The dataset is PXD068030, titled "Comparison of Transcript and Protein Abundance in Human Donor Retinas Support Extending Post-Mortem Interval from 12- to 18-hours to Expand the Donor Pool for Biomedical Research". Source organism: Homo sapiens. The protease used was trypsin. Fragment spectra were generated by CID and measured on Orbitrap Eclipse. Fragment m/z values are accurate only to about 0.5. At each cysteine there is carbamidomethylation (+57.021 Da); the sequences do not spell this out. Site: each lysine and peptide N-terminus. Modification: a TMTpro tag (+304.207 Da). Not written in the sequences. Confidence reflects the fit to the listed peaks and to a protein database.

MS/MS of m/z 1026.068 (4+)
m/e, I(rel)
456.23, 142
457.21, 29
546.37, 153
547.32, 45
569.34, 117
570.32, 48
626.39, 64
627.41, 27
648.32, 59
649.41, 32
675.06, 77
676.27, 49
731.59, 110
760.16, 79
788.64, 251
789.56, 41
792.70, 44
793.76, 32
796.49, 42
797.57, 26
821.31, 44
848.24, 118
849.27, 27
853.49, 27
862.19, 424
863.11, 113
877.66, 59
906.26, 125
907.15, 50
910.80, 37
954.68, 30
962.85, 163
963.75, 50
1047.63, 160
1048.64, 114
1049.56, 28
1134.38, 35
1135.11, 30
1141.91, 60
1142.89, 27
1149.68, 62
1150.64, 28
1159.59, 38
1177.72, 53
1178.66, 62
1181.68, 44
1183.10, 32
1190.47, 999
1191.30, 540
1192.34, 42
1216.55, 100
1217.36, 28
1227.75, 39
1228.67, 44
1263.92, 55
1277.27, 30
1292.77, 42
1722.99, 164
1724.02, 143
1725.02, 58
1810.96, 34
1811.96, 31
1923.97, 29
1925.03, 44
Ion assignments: 456.23 y4 | 569.34 y5 | 796.49 y8 | 1190.47 y26(2+) | 546.37 b2 | 1047.63 b7 | 731.59 b11(2+) | 788.64 b13(2+) | 1722.99 b14 | 862.19 b14(2+) | 1134.38 b20(2+) | 1177.72 b21(2+) | 457.21 y4 M+1 | 547.32 b2 M+1 | 570.32 y5 M+1 | 797.57 y8 M+1 | 1048.64 b7 M+1 | 1724.02 b14 M+1
Possible identities: {"LQPPPPLPFGLGGFPPPPGVSPAEAAGVGEGLGLGLPSPR": "60%"}
Neutral mass: 4100.243 Da